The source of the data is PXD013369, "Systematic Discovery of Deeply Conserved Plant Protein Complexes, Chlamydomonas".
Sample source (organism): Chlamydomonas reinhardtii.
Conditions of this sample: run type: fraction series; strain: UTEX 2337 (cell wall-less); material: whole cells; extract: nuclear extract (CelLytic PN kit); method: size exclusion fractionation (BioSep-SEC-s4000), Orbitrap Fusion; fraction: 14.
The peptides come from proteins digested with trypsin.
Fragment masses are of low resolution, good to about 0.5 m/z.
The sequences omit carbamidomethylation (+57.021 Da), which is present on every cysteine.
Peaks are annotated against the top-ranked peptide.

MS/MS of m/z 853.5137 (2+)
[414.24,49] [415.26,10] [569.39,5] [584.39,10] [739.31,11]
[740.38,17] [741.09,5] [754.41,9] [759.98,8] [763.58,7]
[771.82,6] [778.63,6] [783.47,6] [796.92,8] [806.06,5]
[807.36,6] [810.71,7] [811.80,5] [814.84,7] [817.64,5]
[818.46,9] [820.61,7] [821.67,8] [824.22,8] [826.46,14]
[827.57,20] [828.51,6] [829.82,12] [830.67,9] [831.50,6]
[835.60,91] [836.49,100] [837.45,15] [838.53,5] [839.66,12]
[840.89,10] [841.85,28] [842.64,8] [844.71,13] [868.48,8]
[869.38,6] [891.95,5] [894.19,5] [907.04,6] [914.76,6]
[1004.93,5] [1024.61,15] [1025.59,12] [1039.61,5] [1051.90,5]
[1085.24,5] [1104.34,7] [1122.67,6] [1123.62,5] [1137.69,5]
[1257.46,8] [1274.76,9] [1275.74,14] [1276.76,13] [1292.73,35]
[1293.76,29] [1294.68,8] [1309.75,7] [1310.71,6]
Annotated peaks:
414.24  y4
584.39  y6 +GI
754.41  y8 +GL
868.48  y9 +N
1024.61  y11 +GV
1137.69  y12 +L
1309.75  y14 +GD
740.38  y16 2+ +GL
796.92  y17 2+ +L
739.31  b8
838.53  b9 +V
1122.67  b12 +NGL
1292.73  b14 +GI
820.61  b9-H2O
1274.76  b14-H2O
1275.74  b14-NH3
844.71  prec-H2O 2+
415.26  y4 13C
869.38  y9 13C
1025.59  y11 13C
1123.62  b12 13C
1276.76  b14-NH3 13C
1293.76  b14 13C
1310.71  y14 13C
First choice: ILGLGDLGVNGLGIPIGK
Confidence in the match: 0.99
Other possibilities: none
Modifications: none | Molecular formula: C78H136N20O22 | Monoisotopic mass: 1705.0138 Da | Matched intensity: 38% | Backbone bonds with an ion: 10 of 17 | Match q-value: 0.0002 | Observed mass: 1705.013 Da